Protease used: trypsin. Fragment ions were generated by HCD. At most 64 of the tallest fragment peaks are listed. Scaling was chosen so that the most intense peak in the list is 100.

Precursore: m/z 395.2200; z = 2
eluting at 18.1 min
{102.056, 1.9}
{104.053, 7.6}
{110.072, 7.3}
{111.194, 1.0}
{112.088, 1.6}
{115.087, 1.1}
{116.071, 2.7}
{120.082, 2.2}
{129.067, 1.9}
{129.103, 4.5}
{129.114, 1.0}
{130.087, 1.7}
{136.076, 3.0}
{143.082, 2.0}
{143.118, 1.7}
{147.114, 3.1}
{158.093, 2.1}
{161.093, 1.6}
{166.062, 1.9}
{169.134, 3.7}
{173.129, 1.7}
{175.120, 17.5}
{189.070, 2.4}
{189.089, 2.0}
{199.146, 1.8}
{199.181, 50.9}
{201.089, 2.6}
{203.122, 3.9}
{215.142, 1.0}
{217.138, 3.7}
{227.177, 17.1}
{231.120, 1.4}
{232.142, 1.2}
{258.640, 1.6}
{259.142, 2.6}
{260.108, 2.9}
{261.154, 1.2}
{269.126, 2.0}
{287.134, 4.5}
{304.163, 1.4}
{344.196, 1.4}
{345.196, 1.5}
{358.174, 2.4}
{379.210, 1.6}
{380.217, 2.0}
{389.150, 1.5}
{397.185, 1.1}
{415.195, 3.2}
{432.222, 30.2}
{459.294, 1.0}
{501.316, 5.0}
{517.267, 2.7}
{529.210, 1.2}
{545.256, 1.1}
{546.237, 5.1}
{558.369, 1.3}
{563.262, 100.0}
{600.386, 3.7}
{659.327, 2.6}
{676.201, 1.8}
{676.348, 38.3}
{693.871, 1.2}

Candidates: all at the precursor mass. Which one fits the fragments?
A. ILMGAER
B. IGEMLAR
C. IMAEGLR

Candidate A: ILMGAER.

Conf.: very likely
Assigned peaks:
175.12 → y(1)
304.16 → y(2)
432.22 → y(4)
563.26 → y(5)
676.35 → y(6)
227.18 → b(2)
158.09 → y(1)-NH3
287.13 → y(2)-NH3
358.17 → y(3)-NH3
415.20 → y(4)-NH3
545.26 → y(5)-H2O
546.24 → y(5)-NH3
659.33 → y(6)-NH3
199.18 → a(2)
129.07 → internal GA
189.07 → internal MG
201.09 → internal AE
260.11 → internal MGA
389.15 → internal MGAE
102.06 → immonium E
104.05 → immonium M
112.09 → immonium R-NH3
129.11 → immonium R